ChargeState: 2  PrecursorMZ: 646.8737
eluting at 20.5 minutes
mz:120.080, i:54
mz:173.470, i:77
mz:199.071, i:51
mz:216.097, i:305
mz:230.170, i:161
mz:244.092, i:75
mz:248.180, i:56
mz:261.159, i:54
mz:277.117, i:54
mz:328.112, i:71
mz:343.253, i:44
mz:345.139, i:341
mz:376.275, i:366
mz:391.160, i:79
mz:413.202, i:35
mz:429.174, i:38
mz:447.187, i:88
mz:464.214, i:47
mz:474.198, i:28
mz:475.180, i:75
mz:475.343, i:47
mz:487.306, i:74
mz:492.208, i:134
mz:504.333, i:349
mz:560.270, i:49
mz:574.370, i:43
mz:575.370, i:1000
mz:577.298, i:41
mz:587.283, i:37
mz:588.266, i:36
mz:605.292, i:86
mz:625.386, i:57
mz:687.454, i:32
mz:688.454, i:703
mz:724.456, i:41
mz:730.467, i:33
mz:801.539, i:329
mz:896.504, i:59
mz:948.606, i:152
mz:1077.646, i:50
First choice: TNEFLIAQK(+229.16), secure
Modifications: a TMT 6/10/11-plex tag on K9 | Calculated monoisotopic mass: 1291.7339 Da | Source protein: Cytochrome c oxidase polypeptide V (CTHT_0001220, G0RZ05) | Residues: 133-141 | Species: Chaetomium thermophilum | Measured neutral mass: 1291.733 Da | Order not shown by the fragments: T1-N2
Peak annotations:
120.08	immonium F
199.07	b2-NH3
216.10	b2
230.17	intact tag
244.09	NE internal
261.16	FL internal
277.12	EF internal
328.11	b3-NH3
345.14	b3
376.28	y1
391.16	NEF internal
464.21	a4
474.20	b4-H2O
475.18	b4-NH3
487.31	y2-NH3
492.21	b4
504.33	y2
575.37	y3
577.30	a5
587.28	b5-H2O
588.27	b5-NH3
605.29	b5
688.45	y4
801.54	y5
948.61	y6
1077.65	y7

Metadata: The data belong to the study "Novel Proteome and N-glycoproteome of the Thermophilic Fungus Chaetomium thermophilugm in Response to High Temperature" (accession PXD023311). Biological source: Thermochaetoides thermophila. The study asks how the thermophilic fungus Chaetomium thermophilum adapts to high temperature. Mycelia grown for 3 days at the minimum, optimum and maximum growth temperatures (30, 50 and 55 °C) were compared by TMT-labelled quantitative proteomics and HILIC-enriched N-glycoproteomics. Experimental condition: strain: CGMCC 3.17990; material: mycelium; medium: CCM medium; time: 3 days growth; temperature: 30, 50 and 55 °C mixed in one TMT set; fraction: 15. The digestion used trypsin. Mass spectrometer Q Exactive Plus, fragmentation HCD.